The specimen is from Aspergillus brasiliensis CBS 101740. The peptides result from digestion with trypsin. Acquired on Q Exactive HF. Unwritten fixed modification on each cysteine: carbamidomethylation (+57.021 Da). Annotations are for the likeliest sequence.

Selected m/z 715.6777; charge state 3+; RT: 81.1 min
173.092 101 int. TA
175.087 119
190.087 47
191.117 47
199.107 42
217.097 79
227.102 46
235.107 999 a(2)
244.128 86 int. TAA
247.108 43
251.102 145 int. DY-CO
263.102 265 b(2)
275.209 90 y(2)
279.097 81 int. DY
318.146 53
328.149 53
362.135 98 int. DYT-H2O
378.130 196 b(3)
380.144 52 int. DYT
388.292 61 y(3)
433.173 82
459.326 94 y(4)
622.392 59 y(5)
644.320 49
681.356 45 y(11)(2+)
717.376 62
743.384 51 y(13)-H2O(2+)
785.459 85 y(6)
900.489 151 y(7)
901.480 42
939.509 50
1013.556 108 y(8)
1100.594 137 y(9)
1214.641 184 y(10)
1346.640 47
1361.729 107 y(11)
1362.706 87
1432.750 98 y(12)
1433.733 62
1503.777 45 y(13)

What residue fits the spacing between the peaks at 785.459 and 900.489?
Gap 115.030: aspartate (D), residue mass 115.027.

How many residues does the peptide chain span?
18 residues.

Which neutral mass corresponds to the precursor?
First m/z − 1.00728, then × 3: 2144.011 Da.

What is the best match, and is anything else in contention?
- DFDYTAAFNSLDYYALKK (very strong, 99%)

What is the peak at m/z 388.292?
The annotation at m/z 388.292 is y(3), which stands for the last 3 residues (LKK), charge 1+.